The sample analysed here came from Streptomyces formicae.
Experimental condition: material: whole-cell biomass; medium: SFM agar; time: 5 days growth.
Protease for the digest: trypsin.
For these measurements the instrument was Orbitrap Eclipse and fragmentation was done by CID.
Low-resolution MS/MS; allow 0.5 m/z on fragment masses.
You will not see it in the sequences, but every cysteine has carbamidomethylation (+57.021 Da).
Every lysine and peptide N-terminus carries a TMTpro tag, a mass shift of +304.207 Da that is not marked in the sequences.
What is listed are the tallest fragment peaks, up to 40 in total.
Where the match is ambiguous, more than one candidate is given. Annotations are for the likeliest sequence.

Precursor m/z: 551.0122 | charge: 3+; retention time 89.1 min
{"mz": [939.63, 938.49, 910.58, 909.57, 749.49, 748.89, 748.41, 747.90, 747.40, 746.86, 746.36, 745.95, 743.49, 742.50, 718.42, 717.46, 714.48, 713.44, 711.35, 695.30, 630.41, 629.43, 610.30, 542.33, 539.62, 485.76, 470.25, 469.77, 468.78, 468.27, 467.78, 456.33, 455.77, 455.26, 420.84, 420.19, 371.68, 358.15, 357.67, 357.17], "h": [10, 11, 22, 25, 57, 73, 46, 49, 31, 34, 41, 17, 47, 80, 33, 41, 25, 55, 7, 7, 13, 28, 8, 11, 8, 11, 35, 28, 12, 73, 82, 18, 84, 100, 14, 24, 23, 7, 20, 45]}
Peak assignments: 357.17 -> y7^2, 455.26 -> y9^2, 470.25 -> b7^2, 629.43 -> b4, 630.41 -> b4 iso1, 695.30 -> y7-H2O, 713.44 -> y7, 714.48 -> y7 iso1, 742.50 -> b5, 743.49 -> b5 iso1, 909.57 -> y9, 938.49 -> b7
Peptide: LPGGLPVPIGASLR
Conf.: 0.60